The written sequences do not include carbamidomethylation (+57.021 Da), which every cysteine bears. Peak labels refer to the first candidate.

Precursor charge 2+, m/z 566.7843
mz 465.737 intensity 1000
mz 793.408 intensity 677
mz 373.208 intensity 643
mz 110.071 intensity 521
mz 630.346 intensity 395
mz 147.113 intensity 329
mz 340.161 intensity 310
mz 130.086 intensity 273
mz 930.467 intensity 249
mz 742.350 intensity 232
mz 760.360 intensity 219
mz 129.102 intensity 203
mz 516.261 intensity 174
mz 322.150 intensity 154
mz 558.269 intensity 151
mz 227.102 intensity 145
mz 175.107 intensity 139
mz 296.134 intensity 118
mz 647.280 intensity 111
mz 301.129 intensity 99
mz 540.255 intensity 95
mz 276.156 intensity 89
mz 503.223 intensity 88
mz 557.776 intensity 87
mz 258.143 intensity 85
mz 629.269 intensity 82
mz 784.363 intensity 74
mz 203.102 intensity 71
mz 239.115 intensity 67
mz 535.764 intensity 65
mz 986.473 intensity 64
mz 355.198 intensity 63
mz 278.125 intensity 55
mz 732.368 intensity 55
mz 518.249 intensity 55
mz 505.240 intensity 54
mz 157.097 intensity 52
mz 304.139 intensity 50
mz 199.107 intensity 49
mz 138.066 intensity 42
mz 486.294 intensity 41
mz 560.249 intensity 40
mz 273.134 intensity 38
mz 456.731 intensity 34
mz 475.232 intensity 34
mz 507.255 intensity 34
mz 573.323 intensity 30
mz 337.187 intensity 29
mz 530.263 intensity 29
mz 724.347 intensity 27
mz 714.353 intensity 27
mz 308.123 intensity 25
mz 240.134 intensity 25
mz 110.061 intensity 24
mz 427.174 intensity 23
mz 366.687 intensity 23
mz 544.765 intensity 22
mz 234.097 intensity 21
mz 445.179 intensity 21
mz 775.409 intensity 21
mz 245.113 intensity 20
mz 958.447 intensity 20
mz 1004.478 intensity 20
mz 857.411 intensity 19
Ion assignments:
mz,ion
147.11,y_1 +K
276.16,y_2 +E
373.21,y_3 +P
760.36,b_7
857.41,b_8 +P
129.10,y_1-18
130.09,y_1-17
258.14,y_2-18
355.20,y_3-18
227.10,b_2-17
742.35,b_7-18
732.37,a_7
557.78,parent-18^2
558.27,parent-17^2
Candidate: KDGDSRTPEK
Assignment confidence: fair
Also possible: KDGDRSTPEK, speculative
Two adjacent residues could be the other way round.
Observed mass: 1131.554 Da

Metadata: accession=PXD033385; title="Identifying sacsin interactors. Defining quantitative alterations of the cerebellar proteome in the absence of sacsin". The study covers Homo sapiens and Mus musculus. Sample conditions: strain: C57BL/6; material: cerebellum; genotype: wild type; extract: whole tissue lysate (8 M urea); method: Orbitrap Exploris 480. Proteolysis was carried out with trypsin. For these spectra the fragmentation method was HCD.